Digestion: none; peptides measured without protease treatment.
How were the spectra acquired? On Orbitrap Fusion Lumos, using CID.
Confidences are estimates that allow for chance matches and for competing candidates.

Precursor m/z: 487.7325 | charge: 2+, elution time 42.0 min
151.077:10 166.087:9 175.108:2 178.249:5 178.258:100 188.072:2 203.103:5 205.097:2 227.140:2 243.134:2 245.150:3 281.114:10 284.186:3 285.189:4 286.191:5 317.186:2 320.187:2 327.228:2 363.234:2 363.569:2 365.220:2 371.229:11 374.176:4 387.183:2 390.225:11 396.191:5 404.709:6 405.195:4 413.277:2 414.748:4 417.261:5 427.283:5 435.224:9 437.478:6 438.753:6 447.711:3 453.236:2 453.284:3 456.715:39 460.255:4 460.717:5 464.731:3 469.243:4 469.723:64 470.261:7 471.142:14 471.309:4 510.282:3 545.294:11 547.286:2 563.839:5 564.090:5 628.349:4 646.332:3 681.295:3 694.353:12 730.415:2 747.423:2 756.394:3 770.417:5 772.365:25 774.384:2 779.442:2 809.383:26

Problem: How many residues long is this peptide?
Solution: It contains 8 residues.

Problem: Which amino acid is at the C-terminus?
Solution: The residue is phenylalanine (F).

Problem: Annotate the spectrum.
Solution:
* 166.087 = y1
* 175.108 = a2
* 203.103 = b2
* 281.114 = y2
* 396.191 = b7-H2O^2+
* 405.195 = b7^2+
* 460.255 = b4
* 547.286 = b5
* 694.353 = b6
* 772.365 = y6
* 809.383 = b7

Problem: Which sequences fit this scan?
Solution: {"TTTRSFDF": "good"}